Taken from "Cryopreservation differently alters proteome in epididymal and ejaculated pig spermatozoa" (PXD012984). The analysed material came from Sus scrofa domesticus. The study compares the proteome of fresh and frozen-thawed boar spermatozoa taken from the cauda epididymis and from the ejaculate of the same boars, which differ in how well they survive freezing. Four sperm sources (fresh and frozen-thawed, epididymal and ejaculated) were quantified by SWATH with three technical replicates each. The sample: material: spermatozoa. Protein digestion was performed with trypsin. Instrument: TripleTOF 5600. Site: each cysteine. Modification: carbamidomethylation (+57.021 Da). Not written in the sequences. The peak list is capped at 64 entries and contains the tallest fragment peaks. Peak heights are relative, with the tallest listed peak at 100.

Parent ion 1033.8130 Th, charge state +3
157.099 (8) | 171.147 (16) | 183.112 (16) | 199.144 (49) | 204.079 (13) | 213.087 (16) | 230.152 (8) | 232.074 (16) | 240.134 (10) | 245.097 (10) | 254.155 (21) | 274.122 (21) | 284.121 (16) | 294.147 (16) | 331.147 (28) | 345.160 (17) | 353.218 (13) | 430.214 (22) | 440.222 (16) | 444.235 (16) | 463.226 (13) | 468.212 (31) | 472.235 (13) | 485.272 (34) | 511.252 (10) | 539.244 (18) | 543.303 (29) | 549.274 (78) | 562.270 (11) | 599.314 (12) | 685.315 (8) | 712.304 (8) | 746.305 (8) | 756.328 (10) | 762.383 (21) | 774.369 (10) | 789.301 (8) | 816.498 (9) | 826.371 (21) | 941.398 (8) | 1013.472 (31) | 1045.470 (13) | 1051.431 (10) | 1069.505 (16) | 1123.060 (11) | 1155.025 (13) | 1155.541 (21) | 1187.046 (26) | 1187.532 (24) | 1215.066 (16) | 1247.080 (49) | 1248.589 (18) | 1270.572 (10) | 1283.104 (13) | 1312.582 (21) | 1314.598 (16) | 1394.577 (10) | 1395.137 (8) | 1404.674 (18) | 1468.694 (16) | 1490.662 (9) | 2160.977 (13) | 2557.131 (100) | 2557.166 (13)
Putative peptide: VVICAPSPDAPMFVM(+15.99)GVNEKDYNPGTM(+15.99)K [low] or VVICAPSPDAPM(+15.99)FVMGVNEKDYNPGTM(+15.99)K [very low]
Ion assignments (top candidate):
157.099 (8) "n/a" | 171.147 (16) "a2" | 183.112 (16) "n/a" | 199.144 (49) "b2" | 204.079 (13) "n/a" | 213.087 (16) "n/a" | 230.152 (8) "y2-CH4SO" | 232.074 (16) "n/a" | 240.134 (10) "n/a" | 245.097 (10) "n/a" | 254.155 (21) "n/a" | 274.122 (21) "n/a" | 284.121 (16) "n/a" | 294.147 (16) "y2" | 331.147 (28) "n/a" | 345.160 (17) "internal-ICA" | 353.218 (13) "n/a" | 430.214 (22) "n/a" | 440.222 (16) "n/a" | 444.235 (16) "n/a" | 463.226 (13) "n/a" | 468.212 (31) "internal-PSPDA" | 472.235 (13) "n/a" | 485.272 (34) "y5-CH4SO" | 511.252 (10) "n/a" | 539.244 (18) "n/a" | 543.303 (29) "b5" | 549.274 (78) "y5" | 562.270 (11) "n/a" | 599.314 (12) "y6-CH4SO" | 685.315 (8) "n/a" | 712.304 (8) "n/a" | 746.305 (8) "n/a" | 756.328 (10) "n/a" | 762.383 (21) "y7-CH4SO" | 774.369 (10) "n/a" | 789.301 (8) "n/a" | 816.498 (9) "n/a" | 826.371 (21) "y7" | 941.398 (8) "y8" | 1013.472 (31) "y18-CH4SO^2" | 1045.470 (13) "y18^2" | 1051.431 (10) "n/a" | 1069.505 (16) "y9" | 1123.060 (11) "n/a" | 1155.025 (13) "n/a" | 1155.541 (21) "n/a" | 1187.046 (26) "y21^2" | 1187.532 (24) "n/a" | 1215.066 (16) "n/a" | 1247.080 (49) "n/a" | 1248.589 (18) "y11-CH4SO" | 1270.572 (10) "y23-NH3^2" | 1283.104 (13) "n/a" | 1312.582 (21) "y11" | 1314.598 (16) "y24^2" | 1394.577 (10) "n/a" | 1395.137 (8) "b26-NH3^2" | 1404.674 (18) "y13-CH4SO" | 1468.694 (16) "y13" | 1490.662 (9) "n/a" | 2160.977 (13) "y19" | 2557.131 (100) "y23" | 2557.166 (13) "n/a"